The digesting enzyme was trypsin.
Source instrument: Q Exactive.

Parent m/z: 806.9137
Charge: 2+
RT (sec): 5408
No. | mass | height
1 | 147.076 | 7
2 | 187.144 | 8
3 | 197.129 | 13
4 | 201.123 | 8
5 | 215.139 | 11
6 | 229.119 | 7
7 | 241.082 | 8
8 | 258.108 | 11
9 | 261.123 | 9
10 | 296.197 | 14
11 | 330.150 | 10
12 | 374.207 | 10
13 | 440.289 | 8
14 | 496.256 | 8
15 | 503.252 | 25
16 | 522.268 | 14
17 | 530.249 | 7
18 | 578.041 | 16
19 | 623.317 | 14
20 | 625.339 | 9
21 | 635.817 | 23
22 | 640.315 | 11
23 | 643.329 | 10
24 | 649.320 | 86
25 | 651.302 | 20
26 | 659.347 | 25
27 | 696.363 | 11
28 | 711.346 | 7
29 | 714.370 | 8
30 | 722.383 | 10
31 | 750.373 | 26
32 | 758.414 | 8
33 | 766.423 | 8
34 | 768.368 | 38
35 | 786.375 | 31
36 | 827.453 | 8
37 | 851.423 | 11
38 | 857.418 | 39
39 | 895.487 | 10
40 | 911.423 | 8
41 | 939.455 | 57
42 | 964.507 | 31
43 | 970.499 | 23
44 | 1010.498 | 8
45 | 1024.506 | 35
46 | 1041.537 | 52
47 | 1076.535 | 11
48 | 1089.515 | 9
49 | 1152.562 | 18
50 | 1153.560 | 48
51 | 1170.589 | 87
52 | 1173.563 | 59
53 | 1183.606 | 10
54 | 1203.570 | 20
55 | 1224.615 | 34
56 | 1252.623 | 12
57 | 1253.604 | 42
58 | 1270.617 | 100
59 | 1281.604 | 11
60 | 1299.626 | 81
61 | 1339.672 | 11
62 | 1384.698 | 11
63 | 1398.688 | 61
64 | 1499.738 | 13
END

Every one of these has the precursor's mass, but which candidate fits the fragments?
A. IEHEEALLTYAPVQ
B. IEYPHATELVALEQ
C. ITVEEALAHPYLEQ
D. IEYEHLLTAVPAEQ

Answer: C (ITVEEALAHPYLEQ). The b and y ions that match come to 5 for A, 7 for B, 16 for C and 3 for D.

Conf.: 0.99
Marked peaks:
- y10, 1170.589
- y5, 649.320
- y11, 1299.626
- y12, 1398.688
- y9, 1041.537
- y10-NH3, 1153.560
- y7, 857.418
- y6-H2O, 768.368
- y9-NH3, 1024.506
- b11, 1224.615
- y6, 786.375
- b9, 964.507
- y13++, 750.373
- internal PYLE, 503.252
- y8, 970.499
- y10-H2O, 1152.562
- b3-H2O, 296.197
- b2-H2O, 197.129
- y13, 1499.738
- b2, 215.139
- y11-H2O, 1281.604
- y2-H2O, 258.108
- b6, 643.329
- internal PYL, 374.207
- internal PY, 261.123
- a2, 187.144
- b8, 827.453
- internal TV, 201.123
- y1, 147.076
- internal VE, 229.119